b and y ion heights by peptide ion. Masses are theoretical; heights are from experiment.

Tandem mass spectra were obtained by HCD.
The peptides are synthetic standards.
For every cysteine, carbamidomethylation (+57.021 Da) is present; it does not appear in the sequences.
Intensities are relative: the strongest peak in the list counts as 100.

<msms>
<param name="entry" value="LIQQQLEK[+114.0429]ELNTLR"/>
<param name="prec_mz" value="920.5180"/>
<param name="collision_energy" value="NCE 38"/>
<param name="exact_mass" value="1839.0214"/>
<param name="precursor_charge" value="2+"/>
<ions>
  <pt MZ="175.119" abundance="66" ann="y1"/>
  <pt MZ="227.175" abundance="29" ann="b2"/>
  <pt MZ="288.203" abundance="15" ann="y2"/>
  <pt MZ="355.234" abundance="30" ann="b3"/>
  <pt MZ="389.251" abundance="23" ann="y3"/>
  <pt MZ="483.293" abundance="11" ann="b4"/>
  <pt MZ="503.294" abundance="32" ann="y4"/>
  <pt MZ="616.378" abundance="49" ann="y5"/>
  <pt MZ="745.420" abundance="67" ann="y6"/>
  <pt MZ="987.558" abundance="70" ann="y7"/>
  <pt MZ="1116.601" abundance="100" ann="y8"/>
  <pt MZ="1229.685" abundance="87" ann="y9"/>
  <pt MZ="1357.743" abundance="59" ann="y10"/>
  <pt MZ="1485.802" abundance="33" ann="y11"/>
  <pt MZ="1613.861" abundance="18" ann="y12"/>
</ions>
</msms>

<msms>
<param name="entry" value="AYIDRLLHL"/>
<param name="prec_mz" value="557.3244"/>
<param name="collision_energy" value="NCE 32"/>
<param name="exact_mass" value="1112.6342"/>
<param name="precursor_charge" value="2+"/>
<ions>
  <pt MZ="132.102" abundance="4" ann="y1"/>
  <pt MZ="235.108" abundance="15" ann="b2"/>
  <pt MZ="269.161" abundance="41" ann="y2"/>
  <pt MZ="326.219" abundance="3" ann="y5²⁺"/>
  <pt MZ="366.706" abundance="2" ann="b6²⁺"/>
  <pt MZ="382.245" abundance="5" ann="y3"/>
  <pt MZ="383.732" abundance="2" ann="y6²⁺"/>
  <pt MZ="440.274" abundance="6" ann="y7²⁺"/>
  <pt MZ="491.777" abundance="29" ann="b8²⁺"/>
  <pt MZ="521.806" abundance="12" ann="y8²⁺"/>
  <pt MZ="619.320" abundance="14" ann="b5"/>
  <pt MZ="651.430" abundance="8" ann="y5"/>
  <pt MZ="732.404" abundance="20" ann="b6"/>
  <pt MZ="766.457" abundance="26" ann="y6"/>
  <pt MZ="845.488" abundance="100" ann="b7"/>
  <pt MZ="879.541" abundance="43" ann="y7"/>
  <pt MZ="982.547" abundance="7" ann="b8"/>
  <pt MZ="1042.604" abundance="5" ann="y8"/>
</ions>
</msms>

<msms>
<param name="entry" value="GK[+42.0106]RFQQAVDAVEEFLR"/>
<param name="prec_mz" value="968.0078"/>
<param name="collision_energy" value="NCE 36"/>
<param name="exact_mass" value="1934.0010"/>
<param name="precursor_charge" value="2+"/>
<ions>
  <pt MZ="175.119" abundance="59" ann="y1"/>
  <pt MZ="228.134" abundance="36" ann="b2"/>
  <pt MZ="288.203" abundance="9" ann="y2"/>
  <pt MZ="384.235" abundance="19" ann="b3"/>
  <pt MZ="435.271" abundance="34" ann="y3"/>
  <pt MZ="531.304" abundance="4" ann="b4"/>
  <pt MZ="536.780" abundance="18" ann="b9²⁺"/>
  <pt MZ="564.314" abundance="29" ann="y4"/>
  <pt MZ="572.299" abundance="22" ann="b10²⁺"/>
  <pt MZ="621.833" abundance="4" ann="b11²⁺"/>
  <pt MZ="659.362" abundance="9" ann="b5"/>
  <pt MZ="686.354" abundance="4" ann="b12²⁺"/>
  <pt MZ="693.357" abundance="12" ann="y5"/>
  <pt MZ="787.421" abundance="10" ann="b6"/>
  <pt MZ="792.425" abundance="10" ann="y6"/>
  <pt MZ="854.444" abundance="6" ann="y14²⁺"/>
  <pt MZ="858.458" abundance="11" ann="b7"/>
  <pt MZ="863.462" abundance="100" ann="y7"/>
  <pt MZ="957.526" abundance="13" ann="b8"/>
  <pt MZ="978.489" abundance="27" ann="y8"/>
  <pt MZ="1072.553" abundance="99" ann="b9"/>
  <pt MZ="1077.557" abundance="23" ann="y9"/>
  <pt MZ="1143.591" abundance="21" ann="b10"/>
  <pt MZ="1148.595" abundance="37" ann="y10"/>
  <pt MZ="1242.659" abundance="14" ann="b11"/>
  <pt MZ="1276.653" abundance="20" ann="y11"/>
  <pt MZ="1371.702" abundance="23" ann="b12"/>
  <pt MZ="1404.712" abundance="17" ann="y12"/>
  <pt MZ="1500.744" abundance="23" ann="b13"/>
  <pt MZ="1551.780" abundance="19" ann="y13"/>
</ions>
</msms>

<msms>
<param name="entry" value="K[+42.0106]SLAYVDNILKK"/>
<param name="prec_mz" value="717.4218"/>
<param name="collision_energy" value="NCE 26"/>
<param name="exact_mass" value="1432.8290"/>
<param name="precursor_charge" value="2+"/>
<ions>
  <pt MZ="147.113" abundance="12" ann="y1"/>
  <pt MZ="258.145" abundance="42" ann="b2"/>
  <pt MZ="275.208" abundance="15" ann="y2"/>
  <pt MZ="371.229" abundance="57" ann="b3"/>
  <pt MZ="388.292" abundance="13" ann="y3"/>
  <pt MZ="442.266" abundance="31" ann="b4"/>
  <pt MZ="496.792" abundance="3" ann="y8²⁺"/>
  <pt MZ="501.376" abundance="1" ann="y4"/>
  <pt MZ="532.311" abundance="3" ann="y9²⁺"/>
  <pt MZ="588.853" abundance="21" ann="y10²⁺"/>
  <pt MZ="605.329" abundance="11" ann="b5"/>
  <pt MZ="615.419" abundance="22" ann="y5"/>
  <pt MZ="632.369" abundance="13" ann="y11²⁺"/>
  <pt MZ="704.398" abundance="6" ann="b6"/>
  <pt MZ="730.446" abundance="26" ann="y6"/>
  <pt MZ="819.425" abundance="11" ann="b7"/>
  <pt MZ="829.514" abundance="56" ann="y7"/>
  <pt MZ="933.468" abundance="4" ann="b8"/>
  <pt MZ="992.578" abundance="100" ann="y8"/>
  <pt MZ="1046.552" abundance="10" ann="b9"/>
  <pt MZ="1063.615" abundance="81" ann="y9"/>
  <pt MZ="1159.636" abundance="7" ann="b10"/>
  <pt MZ="1176.699" abundance="62" ann="y10"/>
  <pt MZ="1263.731" abundance="33" ann="y11"/>
  <pt MZ="1287.731" abundance="4" ann="b11"/>
</ions>
</msms>

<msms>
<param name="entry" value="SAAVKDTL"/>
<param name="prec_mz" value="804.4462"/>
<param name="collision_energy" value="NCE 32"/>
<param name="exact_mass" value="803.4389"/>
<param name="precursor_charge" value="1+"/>
<ions>
  <pt MZ="159.076" abundance="12" ann="b2"/>
  <pt MZ="230.114" abundance="100" ann="b3"/>
  <pt MZ="329.182" abundance="31" ann="b4"/>
  <pt MZ="476.271" abundance="70" ann="y4"/>
  <pt MZ="572.304" abundance="44" ann="b6"/>
  <pt MZ="575.340" abundance="17" ann="y5"/>
  <pt MZ="646.377" abundance="6" ann="y6"/>
  <pt MZ="673.352" abundance="18" ann="b7"/>
</ions>
</msms>

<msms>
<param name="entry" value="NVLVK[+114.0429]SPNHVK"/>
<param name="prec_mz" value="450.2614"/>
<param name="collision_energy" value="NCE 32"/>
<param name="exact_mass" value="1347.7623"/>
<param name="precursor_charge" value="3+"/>
<ions>
  <pt MZ="147.113" abundance="18" ann="y1"/>
  <pt MZ="214.119" abundance="43" ann="b2"/>
  <pt MZ="246.181" abundance="15" ann="y2"/>
  <pt MZ="297.672" abundance="4" ann="y5²⁺"/>
  <pt MZ="327.203" abundance="11" ann="b3"/>
  <pt MZ="341.188" abundance="4" ann="y6²⁺"/>
  <pt MZ="383.240" abundance="15" ann="y3"/>
  <pt MZ="462.257" abundance="45" ann="y7²⁺"/>
  <pt MZ="483.772" abundance="4" ann="b8²⁺"/>
  <pt MZ="497.283" abundance="9" ann="y4"/>
  <pt MZ="511.791" abundance="35" ann="y8²⁺"/>
  <pt MZ="568.333" abundance="29" ann="y9²⁺"/>
  <pt MZ="594.336" abundance="70" ann="y5"/>
  <pt MZ="681.368" abundance="100" ann="y6"/>
  <pt MZ="923.506" abundance="68" ann="y7"/>
  <pt MZ="1022.574" abundance="10" ann="y8"/>
</ions>
</msms>

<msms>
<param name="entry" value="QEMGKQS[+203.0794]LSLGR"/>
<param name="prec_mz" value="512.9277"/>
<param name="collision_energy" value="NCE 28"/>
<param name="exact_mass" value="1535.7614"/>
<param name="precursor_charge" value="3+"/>
<ions>
  <pt MZ="175.119" abundance="28" ann="y1"/>
  <pt MZ="232.140" abundance="45" ann="y2"/>
  <pt MZ="258.108" abundance="52" ann="b2"/>
  <pt MZ="345.224" abundance="25" ann="y3"/>
  <pt MZ="389.149" abundance="15" ann="b3"/>
  <pt MZ="432.257" abundance="100" ann="y4"/>
  <pt MZ="545.341" abundance="27" ann="y5"/>
  <pt MZ="574.265" abundance="10" ann="b5"/>
  <pt MZ="835.452" abundance="11" ann="y6"/>
</ions>
</msms>

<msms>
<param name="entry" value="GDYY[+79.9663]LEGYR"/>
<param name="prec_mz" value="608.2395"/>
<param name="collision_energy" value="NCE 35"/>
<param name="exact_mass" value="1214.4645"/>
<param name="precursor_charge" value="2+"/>
<ions>
  <pt MZ="173.056" abundance="5" ann="b2"/>
  <pt MZ="175.119" abundance="29" ann="y1"/>
  <pt MZ="336.119" abundance="13" ann="b3"/>
  <pt MZ="338.182" abundance="7" ann="y2"/>
  <pt MZ="395.204" abundance="69" ann="y3"/>
  <pt MZ="522.215" abundance="11" ann="y7²⁺"/>
  <pt MZ="524.246" abundance="54" ann="y4"/>
  <pt MZ="579.149" abundance="7" ann="b4"/>
  <pt MZ="637.330" abundance="100" ann="y5"/>
  <pt MZ="880.360" abundance="75" ann="y6"/>
  <pt MZ="1043.423" abundance="16" ann="y7"/>
</ions>
</msms>